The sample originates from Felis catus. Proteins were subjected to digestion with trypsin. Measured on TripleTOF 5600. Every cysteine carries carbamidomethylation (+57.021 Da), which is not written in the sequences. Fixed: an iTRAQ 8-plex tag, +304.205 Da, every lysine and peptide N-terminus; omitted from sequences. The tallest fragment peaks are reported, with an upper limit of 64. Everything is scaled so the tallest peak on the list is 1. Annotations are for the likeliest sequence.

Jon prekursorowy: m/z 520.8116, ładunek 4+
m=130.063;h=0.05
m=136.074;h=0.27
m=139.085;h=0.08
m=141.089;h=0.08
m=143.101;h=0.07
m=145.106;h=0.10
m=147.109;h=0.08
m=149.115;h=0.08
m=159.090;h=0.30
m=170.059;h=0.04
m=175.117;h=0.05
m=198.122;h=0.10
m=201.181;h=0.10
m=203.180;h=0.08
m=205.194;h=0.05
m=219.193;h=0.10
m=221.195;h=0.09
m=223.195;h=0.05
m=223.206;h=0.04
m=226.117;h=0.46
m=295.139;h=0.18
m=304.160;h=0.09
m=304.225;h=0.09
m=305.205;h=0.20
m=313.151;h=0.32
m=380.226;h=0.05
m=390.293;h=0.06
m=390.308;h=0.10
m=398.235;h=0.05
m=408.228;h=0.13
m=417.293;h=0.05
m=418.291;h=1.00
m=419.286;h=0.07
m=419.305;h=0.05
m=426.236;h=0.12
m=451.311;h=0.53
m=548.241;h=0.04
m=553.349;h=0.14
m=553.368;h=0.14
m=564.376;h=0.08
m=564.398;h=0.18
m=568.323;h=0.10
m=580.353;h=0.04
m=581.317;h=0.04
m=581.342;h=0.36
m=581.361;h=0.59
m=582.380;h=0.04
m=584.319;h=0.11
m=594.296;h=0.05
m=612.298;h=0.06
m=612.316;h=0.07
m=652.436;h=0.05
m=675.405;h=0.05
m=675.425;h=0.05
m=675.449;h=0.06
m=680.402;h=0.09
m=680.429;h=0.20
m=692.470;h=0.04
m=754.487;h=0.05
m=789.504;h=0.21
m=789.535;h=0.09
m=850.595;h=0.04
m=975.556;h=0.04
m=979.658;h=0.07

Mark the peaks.
  451.311 y1 +K
  564.398 y2 +I
  692.470 y3 +Q
  789.504 y4 +P
  418.291 b1 +L
  581.361 b2 +Y
  680.429 b3 +V
  675.425 y3-NH3
  975.556 b6-NH3
  390.308 a1
  553.368 a2
  652.436 a3
  198.122 internal-PQ-CO
  226.117 internal-PQ
  136.074 immonium Y
  159.090 immonium W

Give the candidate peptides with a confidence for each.
LYVPQSLWPQIK, 99%

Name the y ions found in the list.
y1, y2, y3 and y4.

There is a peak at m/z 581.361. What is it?
At m/z 581.361 the ion is b2, which denotes the first 2 residues (LY), charge 1+.

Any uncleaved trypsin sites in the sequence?
The peptide contains none.